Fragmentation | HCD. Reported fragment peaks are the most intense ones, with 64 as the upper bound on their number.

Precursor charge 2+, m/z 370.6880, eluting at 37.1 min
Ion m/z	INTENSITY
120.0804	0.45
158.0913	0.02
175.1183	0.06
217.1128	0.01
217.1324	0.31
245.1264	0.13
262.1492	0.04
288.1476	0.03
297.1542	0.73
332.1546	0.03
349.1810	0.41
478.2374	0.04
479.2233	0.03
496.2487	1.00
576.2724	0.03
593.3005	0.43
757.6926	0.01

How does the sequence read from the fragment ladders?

Precursor at m/z 370.6880 and 2+, hence neutral mass 739.361 Da.

y-ion series, C-terminus onward, starting at 19.018 (water plus a proton):
y1 175.1183: +156.1005 = R
y2 262.1492: +87.0309 = S
y3 349.1810: +87.0318 = S
y4 496.2487: +147.0677 = F
y5 593.3005: +97.0518 = P
Step from the last y ion to MH+: 147.07 = F

Take a proton (1.007) as the start and read the b series from the N-terminus:
b2 245.1264: +244.1191 = a gap that may be F + P, or L/I + M (this step gives no order)
b4 479.2233: +234.0969 = a gap that may be A + Y, or F + S, or H + P (this step gives no order)
The whole peptide (MH+ - H2O) lies 243.13 above the last b ion, matching a gap that may be D + K, or R + S (this step gives no order)

The matching peptide is FPFSSR; 739.365 Da is its calculated mass.

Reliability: almost certain, 99%
Fragment matches:
  175.1183 y1
  262.1492 y2
  349.1810 y3
  496.2487 y4
  593.3005 y5
  297.1542 y5++
  245.1264 b2
  479.2233 b4
  158.0913 y1-NH3
  332.1546 y3-NH3
  478.2374 y4-H2O
  576.2724 y5-NH3
  288.1476 y5-H2O++
  217.1324 a2
  120.0804 immonium F